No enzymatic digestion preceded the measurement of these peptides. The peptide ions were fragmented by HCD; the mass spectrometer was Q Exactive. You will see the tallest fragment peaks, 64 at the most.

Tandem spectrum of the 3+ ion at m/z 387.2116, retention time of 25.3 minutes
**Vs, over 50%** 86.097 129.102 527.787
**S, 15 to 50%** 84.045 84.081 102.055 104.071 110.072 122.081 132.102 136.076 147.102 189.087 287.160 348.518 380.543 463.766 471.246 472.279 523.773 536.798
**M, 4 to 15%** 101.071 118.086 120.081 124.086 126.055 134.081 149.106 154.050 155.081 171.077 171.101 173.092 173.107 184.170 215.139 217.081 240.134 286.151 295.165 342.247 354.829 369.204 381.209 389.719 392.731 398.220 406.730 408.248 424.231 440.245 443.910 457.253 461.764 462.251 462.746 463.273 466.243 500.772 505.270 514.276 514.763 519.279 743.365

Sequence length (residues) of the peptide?
9 amino acid residues.

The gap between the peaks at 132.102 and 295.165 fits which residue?
The gap amounts to 163.063; the matching residue is tyrosine (Y) at residue mass 163.063.

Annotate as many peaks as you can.
84.045 imm E-H2O, 84.081 imm K-NH3, 86.097 imm L/I, 101.071 imm Q, 102.055 imm E, 110.072 imm H, 132.102 y1, 136.076 imm Y, 189.087 a2, 217.081 b2, 295.165 y2, 381.209 p-H2O³⁺, 408.248 y6²⁺, 424.231 b7-H2O²⁺, 463.766 y7-NH3²⁺, 472.279 y7²⁺, 514.763 b8²⁺, 536.798 y8²⁺

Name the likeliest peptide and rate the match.
SEQVRKHYL (confidence 99%)